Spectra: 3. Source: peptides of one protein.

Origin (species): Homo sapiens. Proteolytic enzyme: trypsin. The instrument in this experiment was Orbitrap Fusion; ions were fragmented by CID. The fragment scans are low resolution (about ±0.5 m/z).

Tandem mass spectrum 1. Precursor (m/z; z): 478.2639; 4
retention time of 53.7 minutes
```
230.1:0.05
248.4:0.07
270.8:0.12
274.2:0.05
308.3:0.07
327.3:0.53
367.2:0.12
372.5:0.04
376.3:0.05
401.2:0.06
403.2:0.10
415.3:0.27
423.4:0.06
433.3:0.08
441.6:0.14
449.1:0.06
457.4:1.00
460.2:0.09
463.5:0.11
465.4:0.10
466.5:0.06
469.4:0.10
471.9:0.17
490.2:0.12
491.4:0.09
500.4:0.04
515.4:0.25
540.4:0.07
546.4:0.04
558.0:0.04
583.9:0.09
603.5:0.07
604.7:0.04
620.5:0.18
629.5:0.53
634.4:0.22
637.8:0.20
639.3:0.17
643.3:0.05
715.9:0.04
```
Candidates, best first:
#1 [TMT6plex]-HLYTK[Acetyl]DIDIHEVR - 99%
Peak labels:
```
230.1:0.05 [none]
248.4:0.07 [none]
270.8:0.12 [y4^2]
274.2:0.05 [y2]
308.3:0.07 [none]
327.3:0.53 [y5^2]
367.2:0.12 [b1]
372.5:0.04 [none]
376.3:0.05 [none]
401.2:0.06 [none]
403.2:0.10 [y3]
415.3:0.27 [none]
423.4:0.06 [none]
433.3:0.08 [none]
441.6:0.14 [y7^2]
449.1:0.06 [none]
457.4:1.00 [b9^3 or b5^2]
460.2:0.09 [none]
463.5:0.11 [none]
465.4:0.10 [none]
466.5:0.06 [none]
469.4:0.10 [none]
471.9:0.17 [none]
490.2:0.12 [none]
491.4:0.09 [none]
500.4:0.04 [none]
515.4:0.25 [b6^2 or y12^3]
540.4:0.07 [y4]
546.4:0.04 [none]
558.0:0.04 [none]
583.9:0.09 [y9^2]
603.5:0.07 [none]
604.7:0.04 [none]
620.5:0.18 [b8-H2O^2]
629.5:0.53 [b8^2]
634.4:0.22 [y10^2]
637.8:0.20 [none]
639.3:0.17 [none]
643.3:0.05 [b3]
715.9:0.04 [y11^2]
```

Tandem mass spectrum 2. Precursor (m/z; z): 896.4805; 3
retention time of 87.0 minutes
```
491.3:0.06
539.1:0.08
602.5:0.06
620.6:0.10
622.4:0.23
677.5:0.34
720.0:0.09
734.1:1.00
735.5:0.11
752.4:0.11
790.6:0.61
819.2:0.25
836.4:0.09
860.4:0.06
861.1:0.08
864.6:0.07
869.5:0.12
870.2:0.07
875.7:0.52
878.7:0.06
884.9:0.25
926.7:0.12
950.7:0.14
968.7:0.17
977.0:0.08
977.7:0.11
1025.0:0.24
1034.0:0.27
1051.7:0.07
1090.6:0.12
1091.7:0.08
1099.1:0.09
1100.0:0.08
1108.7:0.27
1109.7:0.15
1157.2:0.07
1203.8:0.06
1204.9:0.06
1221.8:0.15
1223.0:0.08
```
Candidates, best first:
#1 [TMT6plex]-HAAENPGK[Acetyl]YNILGTNTIMDK[TMT6plex] - 99%
Peak labels:
```
491.3:0.06 [none]
539.1:0.08 [b8^2]
602.5:0.06 [none]
620.6:0.10 [b9^2]
622.4:0.23 [y3]
677.5:0.34 [b10^2]
720.0:0.09 [none]
734.1:1.00 [b11^2]
735.5:0.11 [y4]
752.4:0.11 [b5]
790.6:0.61 [b12^2]
819.2:0.25 [b13^2]
836.4:0.09 [y5]
860.4:0.06 [none]
861.1:0.08 [none]
864.6:0.07 [none]
869.5:0.12 [b14^2]
870.2:0.07 [none]
875.7:0.52 [none]
878.7:0.06 [none]
884.9:0.25 [none]
926.7:0.12 [b15^2]
950.7:0.14 [none]
968.7:0.17 [y15^2]
977.0:0.08 [b16^2]
977.7:0.11 [none]
1025.0:0.24 [none]
1034.0:0.27 [b17^2]
1051.7:0.07 [y7]
1090.6:0.12 [none]
1091.7:0.08 [none]
1099.1:0.09 [b18^2]
1100.0:0.08 [none]
1108.7:0.27 [y8]
1109.7:0.15 [y8 M+1]
1157.2:0.07 [none]
1203.8:0.06 [y9-H2O]
1204.9:0.06 [none]
1221.8:0.15 [y9]
1223.0:0.08 [none]
```

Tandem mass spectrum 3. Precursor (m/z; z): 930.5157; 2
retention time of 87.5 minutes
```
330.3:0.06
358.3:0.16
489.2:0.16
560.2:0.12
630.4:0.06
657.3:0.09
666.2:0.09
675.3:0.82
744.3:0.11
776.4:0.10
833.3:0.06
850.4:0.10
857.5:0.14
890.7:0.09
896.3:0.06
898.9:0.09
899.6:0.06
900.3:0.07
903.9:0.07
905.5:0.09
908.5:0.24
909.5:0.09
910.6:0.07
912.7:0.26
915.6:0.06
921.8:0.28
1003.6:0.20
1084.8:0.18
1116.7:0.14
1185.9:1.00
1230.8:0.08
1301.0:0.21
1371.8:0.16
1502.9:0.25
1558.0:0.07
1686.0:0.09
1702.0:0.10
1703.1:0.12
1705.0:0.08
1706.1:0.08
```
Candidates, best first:
#1 [TMT6plex]-QMADTGK[Acetyl]LNTLLQR - 99%
Peak labels:
```
330.3:0.06 [a1]
358.3:0.16 [b1]
489.2:0.16 [b2]
560.2:0.12 [b3]
630.4:0.06 [y5]
657.3:0.09 [b4-H2O]
666.2:0.09 [none]
675.3:0.82 [b4]
744.3:0.11 [y6]
776.4:0.10 [b5]
833.3:0.06 [b6]
850.4:0.10 [none]
857.5:0.14 [y7]
890.7:0.09 [none]
896.3:0.06 [none]
898.9:0.09 [none]
899.6:0.06 [none]
900.3:0.07 [none]
903.9:0.07 [none]
905.5:0.09 [none]
908.5:0.24 [none]
909.5:0.09 [none]
910.6:0.07 [none]
912.7:0.26 [none]
915.6:0.06 [none]
921.8:0.28 [prec-H2O^2]
1003.6:0.20 [b7]
1084.8:0.18 [y9]
1116.7:0.14 [b8]
1185.9:1.00 [y10]
1230.8:0.08 [b9]
1301.0:0.21 [y11]
1371.8:0.16 [y12]
1502.9:0.25 [y13]
1558.0:0.07 [b12]
1686.0:0.09 [b13]
1702.0:0.10 [none]
1703.1:0.12 [none]
1705.0:0.08 [none]
1706.1:0.08 [none]
```

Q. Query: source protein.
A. Heterogeneous nuclear ribonucleoprotein U (HNRNPU, Q00839).

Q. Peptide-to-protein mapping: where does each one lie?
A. HLYTKDIDIHEVR (348-360), HAAENPGKYNILGTNTIMDK (517-536), QMADTGKLNTLLQR (545-558).

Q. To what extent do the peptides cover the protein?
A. Coverage: 47 of 825 residues, 6%.